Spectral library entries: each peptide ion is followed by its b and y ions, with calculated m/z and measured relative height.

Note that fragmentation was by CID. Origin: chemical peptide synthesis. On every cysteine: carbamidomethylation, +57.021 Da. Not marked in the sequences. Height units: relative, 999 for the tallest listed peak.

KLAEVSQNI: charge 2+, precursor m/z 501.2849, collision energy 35
MZ=242.186|INT=20 b(2);
MZ=246.145|INT=170 y(2);
MZ=313.223|INT=80 b(3);
MZ=314.687|INT=20 b(6)(2+);
MZ=374.203|INT=50 y(3);
MZ=435.738|INT=210 b(8)(2+);
MZ=442.266|INT=220 b(4);
MZ=461.235|INT=629 y(4);
MZ=541.334|INT=999 b(5);
MZ=560.304|INT=160 y(5);
MZ=628.366|INT=100 b(6);
MZ=689.346|INT=70 y(6);
MZ=756.425|INT=260 b(7);
MZ=760.384|INT=40 y(7);
MZ=870.468|INT=200 b(8)

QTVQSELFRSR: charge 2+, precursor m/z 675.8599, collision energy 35
MZ=262.151|INT=500 y(2);
MZ=561.307|INT=999 y(9)(2+);
MZ=611.831|INT=999 y(10)(2+);
MZ=1176.601|INT=500 b(10)

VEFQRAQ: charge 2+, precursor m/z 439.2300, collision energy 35
MZ=147.076|INT=40 y(1);
MZ=218.114|INT=40 y(2);
MZ=229.118|INT=460 b(2);
MZ=325.174|INT=220 y(5)(2+);
MZ=330.677|INT=20 b(5)(2+);
MZ=374.215|INT=140 y(3);
MZ=376.187|INT=60 b(3);
MZ=389.696|INT=20 y(6)(2+);
MZ=502.273|INT=150 y(4);
MZ=504.245|INT=40 b(4);
MZ=649.342|INT=999 y(5);
MZ=660.346|INT=50 b(5);
MZ=731.383|INT=100 b(6);
MZ=778.384|INT=50 y(6)

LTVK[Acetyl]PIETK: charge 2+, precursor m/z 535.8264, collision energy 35
MZ=215.139|INT=90 b(2);
MZ=248.160|INT=130 y(2);
MZ=314.207|INT=10 b(3);
MZ=377.203|INT=40 y(3);
MZ=379.226|INT=30 y(6)(2+);
MZ=428.761|INT=999 y(7)(2+);
MZ=479.284|INT=230 y(8)(2+);
MZ=484.313|INT=370 b(4);
MZ=490.287|INT=10 y(4);
MZ=587.340|INT=809 y(5);
MZ=694.450|INT=40 b(6);
MZ=757.445|INT=500 y(6);
MZ=823.492|INT=150 b(7);
MZ=856.514|INT=490 y(7);
MZ=924.540|INT=20 b(8);
MZ=957.562|INT=20 y(8)

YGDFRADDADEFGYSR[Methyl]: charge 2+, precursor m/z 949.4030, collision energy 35
MZ=639.289|INT=20 b(5);
MZ=643.320|INT=60 y(5);
MZ=708.313|INT=20 y(12)(2+);
MZ=772.362|INT=290 y(6);
MZ=781.847|INT=999 y(13)(2+);
MZ=825.353|INT=110 b(7);
MZ=839.361|INT=50 y(14)(2+);
MZ=887.389|INT=30 y(7);
MZ=940.380|INT=350 b(8);
MZ=958.427|INT=210 y(8);
MZ=1073.453|INT=150 y(9);
MZ=1126.444|INT=210 b(10);
MZ=1188.480|INT=20 y(10);
MZ=1255.486|INT=40 b(11);
MZ=1259.517|INT=50 y(11);
MZ=1709.671|INT=10 b(15)

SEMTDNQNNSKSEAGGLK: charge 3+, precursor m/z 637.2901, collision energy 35
MZ=217.082|INT=190 b(2);
MZ=348.122|INT=50 b(3);
MZ=374.240|INT=20 y(4);
MZ=445.277|INT=50 y(5);
MZ=449.170|INT=40 b(4);
MZ=495.764|INT=100 y(10)(2+);
MZ=552.786|INT=60 y(11)(2+);
MZ=564.197|INT=50 b(5);
MZ=574.320|INT=50 y(6);
MZ=616.815|INT=80 y(12)(2+);
MZ=625.259|INT=380 b(11)(2+);
MZ=661.352|INT=180 y(7);
MZ=673.837|INT=150 y(13)(2+);
MZ=731.350|INT=280 y(14)(2+);
MZ=733.297|INT=30 b(13)(2+);
MZ=781.874|INT=490 y(15)(2+);
MZ=789.446|INT=20 y(8);
MZ=806.299|INT=10 b(7);
MZ=825.837|INT=10 b(16)(2+);
MZ=847.394|INT=999 y(16)(2+);
MZ=882.379|INT=20 b(17)(2+);
MZ=920.341|INT=20 b(8);
MZ=990.521|INT=10 y(10)

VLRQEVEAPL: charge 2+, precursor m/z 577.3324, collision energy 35
MZ=229.155|INT=579 y(2);
MZ=300.192|INT=120 y(3);
MZ=427.740|INT=70 b(7)(2+);
MZ=429.234|INT=60 y(4);
MZ=463.259|INT=110 b(8)(2+);
MZ=497.319|INT=50 b(4);
MZ=511.785|INT=160 b(9)(2+);
MZ=528.303|INT=20 y(5);
MZ=626.362|INT=20 b(5);
MZ=657.345|INT=20 y(6);
MZ=725.430|INT=100 b(6);
MZ=854.473|INT=180 b(7);
MZ=925.510|INT=999 b(8)

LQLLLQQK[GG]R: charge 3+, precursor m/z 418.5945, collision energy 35
MZ=175.119|INT=40 y(1);
MZ=242.150|INT=320 b(2);
MZ=273.161|INT=20 y(3)(2+);
MZ=337.191|INT=70 y(4)(2+);
MZ=355.234|INT=200 b(3);
MZ=393.733|INT=260 y(5)(2+);
MZ=450.275|INT=180 y(6)(2+);
MZ=468.318|INT=120 b(4);
MZ=506.817|INT=999 y(7)(2+);
MZ=545.315|INT=240 y(3);
MZ=570.846|INT=240 y(8)(2+);
MZ=581.402|INT=110 b(5);
MZ=673.374|INT=60 y(4);
MZ=709.461|INT=10 b(6);
MZ=786.458|INT=20 y(5)

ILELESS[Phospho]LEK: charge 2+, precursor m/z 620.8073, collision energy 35
MZ=227.175|INT=390 b(2);
MZ=276.155|INT=110 y(2);
MZ=322.139|INT=100 y(5)(2+);
MZ=356.218|INT=300 b(3);
MZ=386.660|INT=40 y(6)(2+);
MZ=389.239|INT=90 y(3);
MZ=443.202|INT=110 y(7)(2+);
MZ=469.302|INT=220 b(4);
MZ=507.723|INT=430 y(8)(2+);
MZ=556.238|INT=420 y(4);
MZ=564.265|INT=360 y(9)(2+);
MZ=598.345|INT=999 b(5);
MZ=643.270|INT=260 y(5);
MZ=685.377|INT=100 b(6);
MZ=772.312|INT=190 y(6);
MZ=852.375|INT=20 b(7);
MZ=885.396|INT=460 y(7);
MZ=965.459|INT=40 b(8);
MZ=1014.439|INT=669 y(8);
MZ=1094.502|INT=160 b(9);
MZ=1127.523|INT=140 y(9)